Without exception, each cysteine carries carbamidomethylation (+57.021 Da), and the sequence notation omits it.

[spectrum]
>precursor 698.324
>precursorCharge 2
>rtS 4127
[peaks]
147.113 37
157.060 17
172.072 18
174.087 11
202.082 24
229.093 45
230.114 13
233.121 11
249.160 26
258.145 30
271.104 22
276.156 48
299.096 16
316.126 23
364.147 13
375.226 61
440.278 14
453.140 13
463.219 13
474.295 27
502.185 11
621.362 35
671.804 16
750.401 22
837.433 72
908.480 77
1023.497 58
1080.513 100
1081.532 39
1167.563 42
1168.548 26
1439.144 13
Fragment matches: 147.113: y1+; 276.156: y2+; 375.226: y3+; 474.295: y4+; 621.362: y5+; 750.401: y6+; 837.433: y7+; 908.480: y8+; 1023.497: y9+; 1080.513: y10+; 1167.563: y11+; 229.093: b3+; 316.126: b4+; 258.145: y2-H2O+; 299.096: b4-NH3+; 172.072: int(GN); 174.087: int(NS-CO); 202.082: int(NS); 463.219: int(SEFV)
Peptide matches: {"GGNSGDASEFVVEK": "secure"}
Modifications: none
Theoretical neutral mass: 1394.6314 Da
Intensity explained: 76%
Bonds covered: 11 of 13
From protein: Cystatin domain-containing protein (RvY_11235-1, A0A1D1VFF2)
Observed mass: 1394.633 Da
Specificity: one end was not made by the enzyme

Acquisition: Organisms in this study: Ramazzottius varieornatus and Hypsibius exemplaris. Sample details: material: storage cells; treatment: starved 48 h. The digestion used trypsin. These are HCD spectra acquired on Orbitrap Exploris 480.